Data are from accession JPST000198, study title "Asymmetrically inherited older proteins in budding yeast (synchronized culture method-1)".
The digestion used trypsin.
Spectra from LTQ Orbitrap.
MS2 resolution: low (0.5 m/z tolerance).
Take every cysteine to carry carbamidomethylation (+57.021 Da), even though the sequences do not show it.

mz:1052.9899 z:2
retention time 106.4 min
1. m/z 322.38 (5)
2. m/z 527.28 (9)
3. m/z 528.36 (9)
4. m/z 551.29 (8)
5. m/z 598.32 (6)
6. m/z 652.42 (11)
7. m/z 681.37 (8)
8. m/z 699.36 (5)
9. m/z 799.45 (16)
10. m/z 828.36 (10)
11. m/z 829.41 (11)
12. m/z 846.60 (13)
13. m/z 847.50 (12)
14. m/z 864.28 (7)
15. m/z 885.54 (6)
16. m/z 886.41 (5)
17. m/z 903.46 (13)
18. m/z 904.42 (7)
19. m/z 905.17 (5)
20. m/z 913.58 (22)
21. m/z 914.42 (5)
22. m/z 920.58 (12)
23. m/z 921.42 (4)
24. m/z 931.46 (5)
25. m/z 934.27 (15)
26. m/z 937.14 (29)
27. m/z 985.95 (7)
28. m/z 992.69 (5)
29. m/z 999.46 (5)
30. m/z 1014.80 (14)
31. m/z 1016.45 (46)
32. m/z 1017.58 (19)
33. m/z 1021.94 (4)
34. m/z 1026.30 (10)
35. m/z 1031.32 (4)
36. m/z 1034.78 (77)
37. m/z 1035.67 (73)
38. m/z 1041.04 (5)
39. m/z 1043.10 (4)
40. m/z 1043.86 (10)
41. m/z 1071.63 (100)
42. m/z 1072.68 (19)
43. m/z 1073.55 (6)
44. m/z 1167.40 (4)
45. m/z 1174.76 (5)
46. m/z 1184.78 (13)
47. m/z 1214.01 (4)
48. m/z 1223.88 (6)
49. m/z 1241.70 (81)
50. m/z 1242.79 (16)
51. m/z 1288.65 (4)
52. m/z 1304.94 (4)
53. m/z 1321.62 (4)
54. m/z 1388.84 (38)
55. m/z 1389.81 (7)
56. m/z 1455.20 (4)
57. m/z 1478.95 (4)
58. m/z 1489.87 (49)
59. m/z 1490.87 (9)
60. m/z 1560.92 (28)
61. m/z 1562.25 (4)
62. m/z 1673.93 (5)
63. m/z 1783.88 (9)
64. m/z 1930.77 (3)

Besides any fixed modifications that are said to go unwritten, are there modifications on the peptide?
Negative.

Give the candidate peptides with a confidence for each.
ENGMLATFGIGTNFTNDFR
Certainty: very strong

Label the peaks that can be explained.
322.38: y2; 551.29: y4; 652.42: y5; 799.45: y6; 913.58: y7; 1014.80: y8; 1071.63: y9; 1184.78: y10; 1241.70: y11; 1388.84: y12; 1489.87: y13; 1560.92: y14; 1673.93: y15; 1034.78: b10; 1783.88: b17; 1223.88: y11-H2O; 527.28: b5-H2O; 598.32: b6-H2O; 699.36: b7-H2O; 846.60: b8-H2O; 1174.76: b12-H2O; 1288.65: b13-H2O; 1043.86: parent-H2O 2+; 914.42: y7 iso1; 1072.68: y9 iso1; 1242.79: y11 iso1; 1389.81: y12 iso1; 1490.87: y13 iso1